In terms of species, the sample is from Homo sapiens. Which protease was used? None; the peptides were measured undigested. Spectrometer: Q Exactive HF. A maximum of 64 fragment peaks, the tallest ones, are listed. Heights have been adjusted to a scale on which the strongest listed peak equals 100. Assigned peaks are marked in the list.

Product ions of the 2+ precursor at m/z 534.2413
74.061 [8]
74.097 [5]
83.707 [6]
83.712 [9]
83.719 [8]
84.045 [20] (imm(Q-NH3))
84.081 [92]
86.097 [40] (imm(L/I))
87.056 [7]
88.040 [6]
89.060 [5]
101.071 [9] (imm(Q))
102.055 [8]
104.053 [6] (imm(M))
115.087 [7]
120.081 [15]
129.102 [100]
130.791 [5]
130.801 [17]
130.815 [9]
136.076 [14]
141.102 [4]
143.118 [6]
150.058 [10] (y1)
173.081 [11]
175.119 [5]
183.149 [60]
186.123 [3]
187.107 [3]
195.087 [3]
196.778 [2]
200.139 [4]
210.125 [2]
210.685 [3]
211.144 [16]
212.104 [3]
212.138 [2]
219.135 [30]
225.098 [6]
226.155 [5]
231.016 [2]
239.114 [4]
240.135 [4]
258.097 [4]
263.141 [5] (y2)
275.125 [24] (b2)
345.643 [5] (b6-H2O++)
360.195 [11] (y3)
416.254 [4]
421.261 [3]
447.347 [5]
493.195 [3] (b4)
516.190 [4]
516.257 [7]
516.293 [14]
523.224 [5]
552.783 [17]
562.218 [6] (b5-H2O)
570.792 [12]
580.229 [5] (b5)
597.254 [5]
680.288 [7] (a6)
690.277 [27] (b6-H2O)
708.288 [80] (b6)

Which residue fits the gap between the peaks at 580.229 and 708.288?
The interval measures 128.059 and matches glutamine (Q), residue mass 128.059.

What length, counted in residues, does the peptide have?
9 amino acid residues.

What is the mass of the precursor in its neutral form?
1066.468 Da. Working: subtract the proton mass 1.00728 from the m/z, then multiply by 2.

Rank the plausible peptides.
HHSMSQPIM [99%]

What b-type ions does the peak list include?
b2, b4, b5 and b6.

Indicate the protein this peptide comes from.
Pumilio homolog 2 (PUM2, Q8TB72), residues 54 to 62.

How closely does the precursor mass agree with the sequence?
Theoretical m/z = 534.2417, thus error = -0.7 ppm.

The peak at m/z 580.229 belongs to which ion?
m/z 580.229 = b5; the first 5 residues (HHSMS), charge 1+.